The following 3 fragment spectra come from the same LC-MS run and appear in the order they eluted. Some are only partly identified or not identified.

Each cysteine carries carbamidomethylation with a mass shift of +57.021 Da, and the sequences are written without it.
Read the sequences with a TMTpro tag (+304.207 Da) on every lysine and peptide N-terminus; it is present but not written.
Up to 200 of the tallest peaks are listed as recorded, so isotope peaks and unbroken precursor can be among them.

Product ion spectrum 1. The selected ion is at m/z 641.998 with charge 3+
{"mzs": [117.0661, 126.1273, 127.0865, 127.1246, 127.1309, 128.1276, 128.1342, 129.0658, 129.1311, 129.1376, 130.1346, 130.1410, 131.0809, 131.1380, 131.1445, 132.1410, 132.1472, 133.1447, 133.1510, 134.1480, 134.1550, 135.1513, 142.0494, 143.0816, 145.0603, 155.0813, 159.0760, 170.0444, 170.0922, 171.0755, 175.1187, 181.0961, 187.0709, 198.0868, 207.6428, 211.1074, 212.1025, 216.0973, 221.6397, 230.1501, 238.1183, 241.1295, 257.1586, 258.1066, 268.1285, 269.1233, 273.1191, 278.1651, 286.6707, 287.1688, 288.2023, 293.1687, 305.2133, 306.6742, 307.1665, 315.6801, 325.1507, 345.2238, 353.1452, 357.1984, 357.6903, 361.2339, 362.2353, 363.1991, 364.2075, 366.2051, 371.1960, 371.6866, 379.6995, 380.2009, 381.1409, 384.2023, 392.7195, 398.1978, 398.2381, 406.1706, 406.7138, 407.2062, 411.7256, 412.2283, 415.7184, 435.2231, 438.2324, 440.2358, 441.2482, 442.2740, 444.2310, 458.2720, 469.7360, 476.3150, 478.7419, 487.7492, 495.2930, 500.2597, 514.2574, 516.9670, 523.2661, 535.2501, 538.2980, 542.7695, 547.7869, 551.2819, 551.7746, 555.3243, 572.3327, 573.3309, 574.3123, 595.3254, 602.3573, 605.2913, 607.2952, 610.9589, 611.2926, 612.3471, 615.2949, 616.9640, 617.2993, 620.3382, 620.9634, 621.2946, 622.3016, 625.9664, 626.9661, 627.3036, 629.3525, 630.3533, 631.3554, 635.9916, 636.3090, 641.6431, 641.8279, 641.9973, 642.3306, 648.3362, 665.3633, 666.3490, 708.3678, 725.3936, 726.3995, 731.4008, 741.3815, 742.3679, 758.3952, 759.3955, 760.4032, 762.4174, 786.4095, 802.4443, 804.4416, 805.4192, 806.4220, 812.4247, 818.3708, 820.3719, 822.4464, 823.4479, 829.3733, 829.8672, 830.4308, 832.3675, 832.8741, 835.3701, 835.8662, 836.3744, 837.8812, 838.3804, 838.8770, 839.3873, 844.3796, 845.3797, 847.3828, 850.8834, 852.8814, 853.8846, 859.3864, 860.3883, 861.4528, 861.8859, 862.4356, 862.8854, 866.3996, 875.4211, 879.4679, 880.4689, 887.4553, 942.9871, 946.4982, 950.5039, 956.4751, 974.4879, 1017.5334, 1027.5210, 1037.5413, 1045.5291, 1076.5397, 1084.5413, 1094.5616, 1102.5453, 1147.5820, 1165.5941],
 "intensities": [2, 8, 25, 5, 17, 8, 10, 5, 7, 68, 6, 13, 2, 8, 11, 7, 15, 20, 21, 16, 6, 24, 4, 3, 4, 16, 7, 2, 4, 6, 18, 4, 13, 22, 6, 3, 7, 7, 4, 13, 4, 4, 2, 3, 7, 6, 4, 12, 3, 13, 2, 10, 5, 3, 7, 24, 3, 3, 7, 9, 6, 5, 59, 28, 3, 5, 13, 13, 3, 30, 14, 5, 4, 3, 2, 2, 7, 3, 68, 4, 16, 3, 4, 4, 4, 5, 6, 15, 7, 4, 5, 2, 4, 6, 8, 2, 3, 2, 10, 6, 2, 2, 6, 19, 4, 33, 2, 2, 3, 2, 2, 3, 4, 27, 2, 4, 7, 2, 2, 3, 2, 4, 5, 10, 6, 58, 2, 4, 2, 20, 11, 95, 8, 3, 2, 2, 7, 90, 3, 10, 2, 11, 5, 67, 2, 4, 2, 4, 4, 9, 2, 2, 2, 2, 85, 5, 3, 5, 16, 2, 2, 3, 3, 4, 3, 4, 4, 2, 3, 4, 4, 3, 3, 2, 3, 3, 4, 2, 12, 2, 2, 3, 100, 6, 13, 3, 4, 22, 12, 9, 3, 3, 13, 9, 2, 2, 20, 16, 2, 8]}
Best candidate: GPNGEAGSAGPP(+15.99)GPP(+15.99)GLR (75%)
Assignments:
m/z 175.1187: y1
m/z 288.2023: y2
m/z 345.2238: y3
m/z 458.2720: y4
m/z 555.3243: y5
m/z 278.1651: y5(2+)
m/z 612.3471: y6
m/z 306.6742: y6(2+)
m/z 725.3936: y7
m/z 363.1991: y7(2+)
m/z 822.4464: y8
m/z 411.7256: y8(2+)
m/z 879.4679: y9
m/z 440.2358: y9(2+)
m/z 950.5039: y10
m/z 1037.5413: y11
m/z 1094.5616: y12
m/z 547.7869: y12(2+)
m/z 1165.5941: y13
m/z 362.2353: b1
m/z 573.3309: b3
m/z 630.3533: b4
m/z 759.3955: b5
m/z 830.4308: b6
m/z 887.4553: b7
m/z 974.4879: b8
m/z 1045.5291: b9
m/z 1102.5453: b10
m/z 441.2482: y4-NH3
m/z 538.2980: y5-NH3
m/z 595.3254: y6-NH3
m/z 708.3678: y7-NH3
m/z 805.4192: y8-NH3
m/z 862.4356: y9-NH3
m/z 1076.5397: y12-H2O
m/z 1147.5820: y13-H2O
m/z 741.3815: b5-H2O
m/z 742.3679: b5-NH3
m/z 812.4247: b6-H2O
m/z 956.4751: b8-H2O
m/z 1027.5210: b9-H2O
m/z 1084.5413: b10-H2O
m/z 602.3573: a4
m/z 731.4008: a5
m/z 1017.5334: a9
m/z 635.9916: prec-H2O(3+)
m/z 641.9973: prec(3+)
m/z 117.0661: int(GS-CO)
m/z 127.0865: int(GP-CO)
m/z 129.0658: int(AG)
m/z 131.0809: int(SA-CO)
m/z 143.0816: int(P(+15.99)G-CO)
m/z 145.0603: int(GS)
m/z 155.0813: int(GP)
m/z 159.0760: int(SA)
m/z 171.0755: int(P(+15.99)G)
m/z 187.0709: int(GE)
m/z 198.0868: int(AGS-H2O)
m/z 211.1074: int(PP(+15.99))
m/z 212.1025: int(PN)
m/z 216.0973: int(AGS)
m/z 258.1066: int(GEA)
m/z 268.1285: int(GPP(+15.99))
m/z 269.1233: int(PNG)
m/z 273.1191: int(GSAG)
m/z 325.1507: int(GPP(+15.99)G)
m/z 535.2501: int(PP(+15.99)GPP(+15.99)G)
m/z 551.2819: int(P(+15.99)GPP(+15.99)GL)
m/z 305.2133: tag ion
m/z 126.1273: tag reporter
m/z 127.1246: tag reporter
m/z 127.1309: tag reporter
m/z 128.1276: tag reporter
m/z 128.1342: tag reporter
m/z 129.1311: tag reporter
m/z 129.1376: tag reporter
m/z 130.1346: tag reporter
m/z 130.1410: tag reporter
m/z 131.1380: tag reporter
m/z 131.1445: tag reporter
m/z 132.1410: tag reporter
m/z 132.1472: tag reporter
m/z 133.1447: tag reporter
m/z 133.1510: tag reporter
m/z 134.1480: tag reporter
m/z 134.1550: tag reporter
m/z 135.1513: tag reporter
m/z 412.2283: y8(2+) isotope
m/z 631.3554: b4 isotope
m/z 642.3306: prec(3+) isotope
m/z 726.3995: y7 isotope
m/z 760.4032: b5 isotope
m/z 806.4220: y8-NH3 isotope
m/z 823.4479: y8 isotope
m/z 880.4689: y9 isotope

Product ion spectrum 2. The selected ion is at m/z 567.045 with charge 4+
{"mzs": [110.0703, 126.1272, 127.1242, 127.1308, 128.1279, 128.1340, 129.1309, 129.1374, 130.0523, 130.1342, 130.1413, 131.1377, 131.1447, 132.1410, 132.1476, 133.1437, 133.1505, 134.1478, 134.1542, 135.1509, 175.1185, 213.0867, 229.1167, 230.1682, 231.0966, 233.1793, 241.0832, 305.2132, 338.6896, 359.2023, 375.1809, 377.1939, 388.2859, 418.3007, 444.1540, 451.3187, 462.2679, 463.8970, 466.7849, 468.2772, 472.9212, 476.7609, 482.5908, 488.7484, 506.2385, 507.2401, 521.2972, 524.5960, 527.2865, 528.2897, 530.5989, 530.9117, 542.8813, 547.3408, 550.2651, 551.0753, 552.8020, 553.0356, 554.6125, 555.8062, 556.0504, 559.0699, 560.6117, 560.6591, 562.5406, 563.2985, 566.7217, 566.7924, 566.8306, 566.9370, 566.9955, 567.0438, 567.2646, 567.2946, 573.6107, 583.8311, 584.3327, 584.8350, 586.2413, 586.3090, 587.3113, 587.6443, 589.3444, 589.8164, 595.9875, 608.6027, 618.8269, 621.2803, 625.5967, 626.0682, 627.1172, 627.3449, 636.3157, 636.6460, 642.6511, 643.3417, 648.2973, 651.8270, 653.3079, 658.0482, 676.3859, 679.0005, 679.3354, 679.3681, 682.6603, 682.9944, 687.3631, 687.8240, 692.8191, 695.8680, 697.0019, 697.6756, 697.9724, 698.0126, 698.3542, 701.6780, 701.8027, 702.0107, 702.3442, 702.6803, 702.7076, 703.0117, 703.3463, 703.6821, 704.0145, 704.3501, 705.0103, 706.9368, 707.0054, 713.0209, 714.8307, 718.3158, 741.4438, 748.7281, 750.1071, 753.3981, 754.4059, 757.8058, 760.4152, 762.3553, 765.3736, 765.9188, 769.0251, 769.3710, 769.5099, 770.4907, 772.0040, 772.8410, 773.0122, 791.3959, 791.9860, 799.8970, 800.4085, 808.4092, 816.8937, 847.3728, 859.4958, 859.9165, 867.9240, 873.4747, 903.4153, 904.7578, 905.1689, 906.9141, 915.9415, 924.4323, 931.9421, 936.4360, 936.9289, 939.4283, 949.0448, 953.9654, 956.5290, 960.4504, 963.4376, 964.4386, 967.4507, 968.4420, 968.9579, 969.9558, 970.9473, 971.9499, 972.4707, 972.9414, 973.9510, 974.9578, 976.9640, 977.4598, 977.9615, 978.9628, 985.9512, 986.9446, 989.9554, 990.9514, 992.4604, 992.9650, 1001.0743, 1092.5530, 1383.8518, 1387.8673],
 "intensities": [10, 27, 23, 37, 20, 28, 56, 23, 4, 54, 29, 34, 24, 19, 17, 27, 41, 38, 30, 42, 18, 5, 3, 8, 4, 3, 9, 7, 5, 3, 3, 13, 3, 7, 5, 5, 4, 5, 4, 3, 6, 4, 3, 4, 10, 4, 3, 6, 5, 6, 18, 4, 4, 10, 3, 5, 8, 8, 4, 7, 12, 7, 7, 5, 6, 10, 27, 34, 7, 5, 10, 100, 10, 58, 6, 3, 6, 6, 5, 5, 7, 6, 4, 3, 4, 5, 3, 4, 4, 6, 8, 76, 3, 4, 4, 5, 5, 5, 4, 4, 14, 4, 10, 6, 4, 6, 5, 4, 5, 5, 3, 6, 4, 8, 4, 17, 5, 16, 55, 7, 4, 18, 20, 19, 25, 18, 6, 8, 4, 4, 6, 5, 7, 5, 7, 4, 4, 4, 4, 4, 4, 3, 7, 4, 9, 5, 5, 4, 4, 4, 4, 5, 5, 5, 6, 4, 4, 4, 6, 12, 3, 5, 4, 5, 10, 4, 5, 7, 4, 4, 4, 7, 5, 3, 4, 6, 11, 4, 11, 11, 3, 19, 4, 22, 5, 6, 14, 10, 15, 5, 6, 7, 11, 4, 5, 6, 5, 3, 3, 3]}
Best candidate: LEEEGQSLKDEMAR, carrying a sodium ion in place of a proton (+21.982 Da) at an undetermined site (90%)
Assignments:
m/z 175.1185: y1
m/z 377.1939: y3
m/z 506.2385: y4
m/z 527.2865: y6(2+)
m/z 583.8311: y7(2+)
m/z 627.3449: y8(2+)
m/z 530.5989: y11(3+)
m/z 859.9165: y12(2+)
m/z 573.6107: y12(3+)
m/z 924.4323: y13(2+)
m/z 418.3007: b1
m/z 547.3408: b2
m/z 676.3859: b3
m/z 618.8269: y8-NH3(2+)
m/z 562.5406: prec-H2O(4+)
m/z 567.0438: prec(4+)
m/z 305.2132: tag ion
m/z 126.1272: tag reporter
m/z 127.1242: tag reporter
m/z 127.1308: tag reporter
m/z 128.1279: tag reporter
m/z 128.1340: tag reporter
m/z 129.1309: tag reporter
m/z 129.1374: tag reporter
m/z 130.1342: tag reporter
m/z 130.1413: tag reporter
m/z 131.1377: tag reporter
m/z 131.1447: tag reporter
m/z 132.1410: tag reporter
m/z 132.1476: tag reporter
m/z 133.1437: tag reporter
m/z 133.1505: tag reporter
m/z 134.1478: tag reporter
m/z 134.1542: tag reporter
m/z 135.1509: tag reporter
m/z 507.2401: y4 isotope
m/z 567.2946: prec(4+) isotope

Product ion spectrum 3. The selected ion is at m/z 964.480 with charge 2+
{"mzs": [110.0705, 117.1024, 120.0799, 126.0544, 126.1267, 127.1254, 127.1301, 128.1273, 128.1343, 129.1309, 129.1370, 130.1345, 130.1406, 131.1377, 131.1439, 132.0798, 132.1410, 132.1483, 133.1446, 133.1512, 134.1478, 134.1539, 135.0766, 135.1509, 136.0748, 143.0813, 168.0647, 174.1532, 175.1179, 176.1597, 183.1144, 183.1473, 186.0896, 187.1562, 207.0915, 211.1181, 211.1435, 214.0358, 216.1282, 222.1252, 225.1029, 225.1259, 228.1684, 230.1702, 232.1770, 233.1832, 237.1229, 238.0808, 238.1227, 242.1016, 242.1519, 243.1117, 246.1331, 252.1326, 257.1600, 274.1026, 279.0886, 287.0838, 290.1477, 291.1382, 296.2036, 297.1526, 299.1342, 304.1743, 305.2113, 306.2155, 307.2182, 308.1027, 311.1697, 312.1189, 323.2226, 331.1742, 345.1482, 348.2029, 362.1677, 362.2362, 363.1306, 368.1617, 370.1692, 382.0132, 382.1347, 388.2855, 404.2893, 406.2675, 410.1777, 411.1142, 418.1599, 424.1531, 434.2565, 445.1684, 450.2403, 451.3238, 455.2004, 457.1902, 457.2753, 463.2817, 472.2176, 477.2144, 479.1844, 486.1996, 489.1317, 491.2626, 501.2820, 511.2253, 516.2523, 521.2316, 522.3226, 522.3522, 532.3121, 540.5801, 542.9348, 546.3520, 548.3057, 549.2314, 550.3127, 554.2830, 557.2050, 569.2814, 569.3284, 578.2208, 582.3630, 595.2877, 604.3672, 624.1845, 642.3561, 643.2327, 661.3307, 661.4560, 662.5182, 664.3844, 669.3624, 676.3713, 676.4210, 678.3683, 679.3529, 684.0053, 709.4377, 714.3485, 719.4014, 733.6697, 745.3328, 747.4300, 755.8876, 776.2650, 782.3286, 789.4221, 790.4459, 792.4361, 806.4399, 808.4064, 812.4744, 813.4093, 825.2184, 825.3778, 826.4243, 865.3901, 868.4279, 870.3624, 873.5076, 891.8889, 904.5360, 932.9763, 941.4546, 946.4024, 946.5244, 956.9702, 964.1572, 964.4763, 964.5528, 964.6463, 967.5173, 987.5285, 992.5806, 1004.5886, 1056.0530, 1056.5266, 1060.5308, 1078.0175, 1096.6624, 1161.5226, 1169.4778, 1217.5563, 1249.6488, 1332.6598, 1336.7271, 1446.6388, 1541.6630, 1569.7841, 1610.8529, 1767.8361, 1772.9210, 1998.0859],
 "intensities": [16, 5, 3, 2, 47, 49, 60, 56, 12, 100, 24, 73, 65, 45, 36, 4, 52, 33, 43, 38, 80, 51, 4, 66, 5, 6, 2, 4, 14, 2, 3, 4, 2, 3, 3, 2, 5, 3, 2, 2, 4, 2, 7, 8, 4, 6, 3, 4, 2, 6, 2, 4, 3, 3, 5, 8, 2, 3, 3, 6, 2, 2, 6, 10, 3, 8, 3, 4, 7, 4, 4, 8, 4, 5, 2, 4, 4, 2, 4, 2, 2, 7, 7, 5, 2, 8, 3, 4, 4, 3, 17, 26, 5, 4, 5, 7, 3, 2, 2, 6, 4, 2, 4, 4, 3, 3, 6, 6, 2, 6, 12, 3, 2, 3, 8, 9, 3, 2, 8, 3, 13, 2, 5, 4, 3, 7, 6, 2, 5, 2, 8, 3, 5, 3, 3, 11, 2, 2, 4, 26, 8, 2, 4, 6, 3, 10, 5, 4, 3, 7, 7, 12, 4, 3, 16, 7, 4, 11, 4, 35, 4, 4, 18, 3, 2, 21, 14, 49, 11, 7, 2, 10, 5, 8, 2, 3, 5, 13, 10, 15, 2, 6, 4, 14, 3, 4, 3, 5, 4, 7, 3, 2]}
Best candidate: TGSEFDFEEMK (99%)
Assignments:
m/z 451.3238: y1
m/z 582.3630: y2
m/z 987.5285: y5
m/z 406.2675: b1
m/z 463.2817: b2
m/z 550.3127: b3
m/z 679.3529: b4
m/z 826.4243: b5
m/z 941.4546: b6
m/z 1217.5563: b8
m/z 532.3121: b3-H2O
m/z 808.4064: b5-H2O
m/z 522.3226: a3
m/z 120.0799: F immonium
m/z 126.1267: tag reporter
m/z 127.1254: tag reporter
m/z 127.1301: tag reporter
m/z 128.1273: tag reporter
m/z 128.1343: tag reporter
m/z 129.1309: tag reporter
m/z 129.1370: tag reporter
m/z 130.1345: tag reporter
m/z 130.1406: tag reporter
m/z 131.1377: tag reporter
m/z 131.1439: tag reporter
m/z 132.1410: tag reporter
m/z 132.1483: tag reporter
m/z 133.1446: tag reporter
m/z 133.1512: tag reporter
m/z 134.1478: tag reporter
m/z 134.1539: tag reporter
m/z 135.1509: tag reporter

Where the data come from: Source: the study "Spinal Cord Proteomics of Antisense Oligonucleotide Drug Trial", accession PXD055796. Taxon: Homo sapiens. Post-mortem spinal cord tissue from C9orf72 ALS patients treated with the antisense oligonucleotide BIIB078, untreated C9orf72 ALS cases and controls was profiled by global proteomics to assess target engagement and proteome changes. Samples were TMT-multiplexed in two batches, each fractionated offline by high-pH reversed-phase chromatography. Recorded for this sample: run type: fraction series; material: spinal cord tissue; extract: high-pH reversed-phase peptide fraction; fraction: 55. Protease: trypsin. The peptide ions were fragmented by HCD; the mass spectrometer was Orbitrap Astral.